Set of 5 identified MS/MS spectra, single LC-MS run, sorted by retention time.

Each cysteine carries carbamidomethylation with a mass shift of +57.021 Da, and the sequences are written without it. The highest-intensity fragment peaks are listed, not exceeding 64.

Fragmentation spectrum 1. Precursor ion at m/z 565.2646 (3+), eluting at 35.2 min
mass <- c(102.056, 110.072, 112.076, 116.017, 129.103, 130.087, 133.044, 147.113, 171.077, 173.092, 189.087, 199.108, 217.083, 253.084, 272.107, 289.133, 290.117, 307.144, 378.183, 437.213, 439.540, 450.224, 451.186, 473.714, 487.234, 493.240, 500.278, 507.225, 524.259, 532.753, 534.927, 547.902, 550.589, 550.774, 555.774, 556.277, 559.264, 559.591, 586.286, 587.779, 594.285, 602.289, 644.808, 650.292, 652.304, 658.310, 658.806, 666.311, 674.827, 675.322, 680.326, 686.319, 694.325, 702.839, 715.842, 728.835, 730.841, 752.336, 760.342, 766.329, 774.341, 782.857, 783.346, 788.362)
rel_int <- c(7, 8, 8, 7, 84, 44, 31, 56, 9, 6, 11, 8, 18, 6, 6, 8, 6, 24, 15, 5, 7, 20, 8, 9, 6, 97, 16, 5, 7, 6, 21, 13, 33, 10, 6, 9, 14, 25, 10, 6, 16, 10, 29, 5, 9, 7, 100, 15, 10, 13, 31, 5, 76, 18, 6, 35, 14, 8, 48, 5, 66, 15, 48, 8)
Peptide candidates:
1. TDEQRCRLQEACK (high, 99%)
Molecular formula: C65H112N24O25S2
Calculated mass: 1692.7672 Da
Peak annotations:
b10++ 658.806
y11+++ 493.240
y1-H2O 129.103
b11++ 694.325
b12++ 774.341
y1 147.113
y1-NH3 130.087
imm C(cam) 133.044
precursor-NH3+++ 559.591
y2 307.144
y10+++ 450.224
b2 217.083
b9++ 594.285
y3 378.183
precursor-H2O+++ 559.264
y11-NH3++ 730.841
a2 189.087
y9-NH3++ 602.289
b7++ 473.714
y12-NH3++ 788.362
y2-H2O 289.133
imm E 102.056
y8++ 532.753
y2-NH3 290.117
y4 507.225
b10-NH3++ 650.292

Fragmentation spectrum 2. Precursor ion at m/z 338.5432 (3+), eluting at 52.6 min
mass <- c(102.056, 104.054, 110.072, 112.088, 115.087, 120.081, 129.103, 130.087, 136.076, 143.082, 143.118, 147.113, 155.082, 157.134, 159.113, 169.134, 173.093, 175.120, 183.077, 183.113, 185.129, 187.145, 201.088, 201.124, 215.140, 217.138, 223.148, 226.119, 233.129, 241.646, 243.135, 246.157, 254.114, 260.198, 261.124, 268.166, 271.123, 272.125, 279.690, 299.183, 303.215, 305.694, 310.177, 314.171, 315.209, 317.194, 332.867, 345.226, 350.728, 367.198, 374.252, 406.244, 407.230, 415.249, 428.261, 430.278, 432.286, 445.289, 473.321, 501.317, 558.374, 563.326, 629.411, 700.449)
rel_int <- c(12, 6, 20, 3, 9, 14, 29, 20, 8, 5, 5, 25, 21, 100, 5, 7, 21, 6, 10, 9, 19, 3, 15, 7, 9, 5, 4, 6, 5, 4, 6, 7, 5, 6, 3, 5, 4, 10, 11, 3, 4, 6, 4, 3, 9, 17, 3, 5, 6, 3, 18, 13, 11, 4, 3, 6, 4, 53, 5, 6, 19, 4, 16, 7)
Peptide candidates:
1. AIEAALAARK (high, 99%)
Molecular formula: C44H80N14O13
Calculated mass: 1012.6029 Da
Peak annotations:
a2 157.134
y4 445.289
y1-H2O 129.103
y1 147.113
EA-CO internal 173.093
y1-NH3 130.087
b2 185.129
y5 558.374
y3 374.252
y6 629.411
EA internal 201.088
y8-H2O++ 406.244
imm E 102.056
y5++ 279.690
EA-H2O internal 183.077
EAA internal 272.125
IE-CO internal 215.140
y6++ 315.209
AA-CO internal 115.087
y7 700.449
IE internal 243.135
y7++ 350.728
AA internal 143.082
EAA-H2O internal 254.114
y8++ 415.249
y4++ 223.148
y2 303.215
b4-H2O 367.198
imm R-NH3 112.088
b3 314.171
precursor-NH3+++ 332.867
y4-NH3 428.261
AAR internal 299.183

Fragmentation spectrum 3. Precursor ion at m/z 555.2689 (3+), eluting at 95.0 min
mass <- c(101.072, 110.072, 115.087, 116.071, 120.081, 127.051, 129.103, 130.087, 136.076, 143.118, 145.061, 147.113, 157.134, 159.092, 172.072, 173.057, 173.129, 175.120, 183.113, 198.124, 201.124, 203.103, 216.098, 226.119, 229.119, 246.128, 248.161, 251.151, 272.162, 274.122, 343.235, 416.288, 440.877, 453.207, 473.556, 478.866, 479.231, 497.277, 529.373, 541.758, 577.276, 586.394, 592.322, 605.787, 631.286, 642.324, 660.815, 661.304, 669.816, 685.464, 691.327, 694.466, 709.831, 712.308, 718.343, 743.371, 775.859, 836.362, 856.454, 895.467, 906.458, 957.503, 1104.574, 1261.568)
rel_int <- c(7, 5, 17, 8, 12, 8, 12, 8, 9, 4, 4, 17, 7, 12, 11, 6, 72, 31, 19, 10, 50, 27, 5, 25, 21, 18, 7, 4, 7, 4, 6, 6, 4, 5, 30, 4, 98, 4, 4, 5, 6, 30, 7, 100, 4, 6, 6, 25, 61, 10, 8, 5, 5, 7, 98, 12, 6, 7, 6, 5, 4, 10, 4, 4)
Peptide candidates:
1. LDPQGAVRDCVYDR (high, 99%)
Molecular formula: C69H110N22O24S
Calculated mass: 1662.7784 Da
Peak annotations:
y10++ 605.787
y12+++ 479.231
y12++ 718.343
y11++ 669.816
a2 201.124
y1 175.120
y11-NH3++ 661.304
PQ internal 226.119
b2 229.119
PQ-CO internal 198.124
imm Y 136.076
y5 712.308
imm Q 101.072
y11-H2O++ 660.815
y9++ 577.276
y13++ 775.859
y12-NH3++ 709.831
y8++ 541.758
y3 453.207

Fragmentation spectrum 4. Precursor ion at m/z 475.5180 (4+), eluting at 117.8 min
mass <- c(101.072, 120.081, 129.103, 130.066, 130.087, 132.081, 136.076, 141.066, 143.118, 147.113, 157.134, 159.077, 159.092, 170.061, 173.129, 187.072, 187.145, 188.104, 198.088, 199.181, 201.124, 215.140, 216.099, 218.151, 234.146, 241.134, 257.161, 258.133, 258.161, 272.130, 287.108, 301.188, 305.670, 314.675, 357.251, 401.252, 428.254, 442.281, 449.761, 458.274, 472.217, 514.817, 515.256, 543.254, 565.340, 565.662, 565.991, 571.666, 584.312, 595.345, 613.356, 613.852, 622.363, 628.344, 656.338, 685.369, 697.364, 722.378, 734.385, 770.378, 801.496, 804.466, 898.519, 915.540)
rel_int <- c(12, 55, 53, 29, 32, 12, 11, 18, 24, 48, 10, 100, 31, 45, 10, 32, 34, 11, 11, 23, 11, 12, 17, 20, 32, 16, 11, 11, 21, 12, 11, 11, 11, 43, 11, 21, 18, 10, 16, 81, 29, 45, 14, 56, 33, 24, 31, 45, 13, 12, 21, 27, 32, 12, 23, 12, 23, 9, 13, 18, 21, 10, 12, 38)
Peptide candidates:
1. DAERAINTLNGLRLQSK (high, 99%)
Molecular formula: C79H139N27O27
Calculated mass: 1898.0334 Da
Peak annotations:
a2 159.077
y8++ 458.274
b5 543.254
y1-H2O 129.103
y1 147.113
y15+++ 571.666
y9++ 514.817
y8 915.540
TL-CO internal 187.145
y10++ 565.340
y1-NH3 130.087
b2 187.072
y11++ 622.363
y2 234.146
b4 472.217
y11-NH3++ 613.852
b6 656.338
y11-H2O++ 613.356
y7++ 401.252
y7 801.496
b7 770.378
NT internal 216.099
y8-NH3++ 449.761
a5 515.256
TL internal 215.140
a6 628.344
y8-NH3 898.519
imm Q 101.072
b5++ 272.130
y16+++ 595.345
NT-CO internal 188.104
NT-H2O internal 198.088

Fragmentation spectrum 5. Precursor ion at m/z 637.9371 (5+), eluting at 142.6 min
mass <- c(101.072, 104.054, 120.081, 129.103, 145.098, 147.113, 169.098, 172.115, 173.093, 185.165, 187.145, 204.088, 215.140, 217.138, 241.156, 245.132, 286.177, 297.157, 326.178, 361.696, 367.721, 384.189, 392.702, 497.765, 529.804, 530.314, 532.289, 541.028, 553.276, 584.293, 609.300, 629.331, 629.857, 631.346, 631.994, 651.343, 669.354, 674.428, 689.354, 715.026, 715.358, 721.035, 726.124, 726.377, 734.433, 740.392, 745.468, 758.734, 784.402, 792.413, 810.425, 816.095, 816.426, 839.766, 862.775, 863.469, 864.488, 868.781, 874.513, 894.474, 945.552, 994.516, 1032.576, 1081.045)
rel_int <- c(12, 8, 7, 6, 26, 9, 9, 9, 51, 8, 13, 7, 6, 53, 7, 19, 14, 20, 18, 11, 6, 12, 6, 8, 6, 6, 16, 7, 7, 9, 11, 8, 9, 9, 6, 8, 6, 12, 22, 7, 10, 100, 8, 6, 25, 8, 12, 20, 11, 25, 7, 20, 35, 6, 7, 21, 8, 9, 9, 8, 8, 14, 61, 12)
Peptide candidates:
1. TALPAQSAATLPARTQETPSAQMEGFLNRK (fairly high, 90%)
Molecular formula: C136H225N41O45S
Calculated mass: 3184.6299 Da
Peak annotations:
y19+++ 721.035
b2 173.093
y22+++ 13C 816.426
a2 145.098
y6 734.433
y21+++ 792.413
y12++ 689.354
y7 863.469
y22+++ 816.095
PAQ internal 297.157
y20+++ 758.734
y8 994.516
b3 286.177
TL-CO internal 187.145
y19++ 1081.045
imm Q 101.072
PAQS internal 384.189
y1 147.113
PA internal 169.098
y24+++ 868.781
b8 740.392
y8++ 497.765
b10-H2O 894.474
imm M 104.054
b7-H2O 651.343
y9-NH3++ 553.276
imm F 120.081
TL internal 215.140
b7 669.354
y23+++ 839.766
y1-H2O 129.103
y6++ 367.721

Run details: organism=Homo sapiens. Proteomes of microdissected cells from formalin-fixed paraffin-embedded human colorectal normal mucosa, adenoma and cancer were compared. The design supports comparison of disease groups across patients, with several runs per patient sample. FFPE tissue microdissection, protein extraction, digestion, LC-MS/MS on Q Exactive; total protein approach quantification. Experimental condition: material: colorectal tissue, microdissected cells (FFPE); clinical group: cancer. For digestion, trypsin was used. Fragmented using HCD.